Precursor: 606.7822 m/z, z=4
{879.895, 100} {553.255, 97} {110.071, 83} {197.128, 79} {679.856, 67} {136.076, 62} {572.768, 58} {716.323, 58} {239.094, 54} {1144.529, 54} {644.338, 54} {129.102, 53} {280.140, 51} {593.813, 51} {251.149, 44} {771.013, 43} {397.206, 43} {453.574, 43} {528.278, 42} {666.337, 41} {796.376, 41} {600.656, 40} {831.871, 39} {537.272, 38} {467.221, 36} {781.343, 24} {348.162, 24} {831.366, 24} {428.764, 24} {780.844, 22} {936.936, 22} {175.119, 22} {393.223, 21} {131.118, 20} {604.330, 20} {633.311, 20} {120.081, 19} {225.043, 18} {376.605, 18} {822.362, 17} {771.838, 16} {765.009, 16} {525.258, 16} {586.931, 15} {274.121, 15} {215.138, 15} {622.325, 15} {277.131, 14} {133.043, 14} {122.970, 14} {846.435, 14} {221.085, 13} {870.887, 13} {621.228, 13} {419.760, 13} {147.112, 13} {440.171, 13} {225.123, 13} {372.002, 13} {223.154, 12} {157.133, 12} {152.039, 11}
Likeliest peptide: IC[Carbamidomethyl]AAHLPTESEAPNHYQAVC[Carbamidomethyl]R (prob. 99%)
Modified residues: carbamidomethylation on C2 and carbamidomethylation on C20 | Theoretical neutral mass: 2423.1110 Da | Error: -4.7 ppm | Share of listed intensity explained: 55% | Bonds covered: 12 of 20 | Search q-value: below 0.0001 | Order taken from the database: A3-H5, S10-A12, P13-N14, Q17-C20
Marked peaks: imm H = 110.071, imm C(cam) = 133.043, imm Y = 136.076, y1 = 175.119, int HL-CO = 223.154, int HL = 251.149, b2 = 274.121, b5++ = 277.131, int AAH = 280.140, int AAHL = 393.223, int C[Carbamidomethyl]AAH = 440.171, y7++ = 467.221, a5 = 525.258, b5 = 553.255, y9++ = 572.768, y15+++ = 586.931, y5 = 633.311, b6 = 666.337, y12++ = 716.323, y20+++ = 771.013, y13-H2O++ = 771.838, y13++ = 780.844, y13++ 13C = 781.343, y6 = 796.376, y14-H2O++ = 822.362, y14++ = 831.366, y14++ 13C = 831.871, y15-H2O++ = 870.887, y15++ = 879.895, y9 = 1144.529

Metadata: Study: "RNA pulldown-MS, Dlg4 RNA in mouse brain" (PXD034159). Source organism: Mus musculus. Experimental condition: material: brain lysate; extract: RNA pulldown eluate (biotin elution). Digestion of the proteins employed trypsin. Note that the instrument was Q Exactive HF.